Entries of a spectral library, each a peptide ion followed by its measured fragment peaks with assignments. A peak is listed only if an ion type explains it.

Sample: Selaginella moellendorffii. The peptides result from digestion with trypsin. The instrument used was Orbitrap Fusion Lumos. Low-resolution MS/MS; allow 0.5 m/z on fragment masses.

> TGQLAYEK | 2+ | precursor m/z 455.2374
276.20=7 [y2]
287.21=23 [b3]
367.35=26 [y6-H2O^2]
372.31=4 [a4]
376.45=36 [y6^2]
400.34=20 [b4]
439.31=32 [y3]
440.33=9 [y3+i]
446.55=92 [parent-H2O^2]
471.37=11 [b5]
472.31=4 [b5+i]
510.38=53 [y4]
511.30=13 [y4+i]
623.49=100 [y5]
624.62=32 [y5+i]
634.47=6 [b6]
734.51=8 [y6-NH3]
735.58=3 [y6-NH3+i]
745.53=3 [b7-H2O]
746.51=3 [b7-NH3]
751.59=39 [y6]
752.56=18 [y6+i]
763.53=9 [b7]
764.60=5 [b7+i]
808.62=14 [y7]
809.56=8 [y7+i]
Probability correct: 0.99

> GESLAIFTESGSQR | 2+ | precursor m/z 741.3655
390.33=14 [y3]
447.35=26 [y4]
448.35=7 [y4+i]
458.34=13 [b5]
534.42=34 [y5]
535.40=13 [y5+i]
543.50=8 [a6]
553.45=14 [b6-H2O]
571.46=30 [b6]
572.50=13 [b6+i]
663.47=26 [y6]
664.44=14 [y6+i]
700.53=14 [b7-H2O]
718.55=29 [b7]
732.43=41 [parent-H2O^2]
764.50=46 [y7]
765.55=24 [y7+i]
801.64=9 [b8-H2O]
819.56=16 [b8]
820.53=9 [b8+i]
911.66=100 [y8]
912.66=74 [y8+i]
930.67=11 [b9-H2O]
948.65=17 [b9]
949.70=13 [b9+i]
1006.60=14 [y9-H2O]
1017.71=10 [b10-H2O]
1024.75=42 [y9]
1025.71=26 [y9+i]
1035.70=18 [b10]
1095.77=23 [y10]
1096.84=12 [y10+i]
Probability correct: 0.99

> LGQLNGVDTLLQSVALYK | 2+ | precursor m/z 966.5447
494.50=24 [y4]
808.71=55 [y7]
809.86=22 [y7+i]
881.89=21 [y16^2]
898.69=29 [b9]
899.76=20 [b9+i]
921.82=70 [y8]
922.75=29 [y8+i]
957.89=29 [parent-H2O^2]
1011.95=19 [b10]
1034.89=24 [y9]
1124.98=22 [b11]
1136.00=55 [y10]
1136.96=30 [y10+i]
1251.00=100 [y11]
1252.01=68 [y11+i]
1407.13=37 [y13]
1408.09=36 [y13+i]
1521.12=33 [y14]
1522.22=35 [y14+i]
Probability correct: 0.99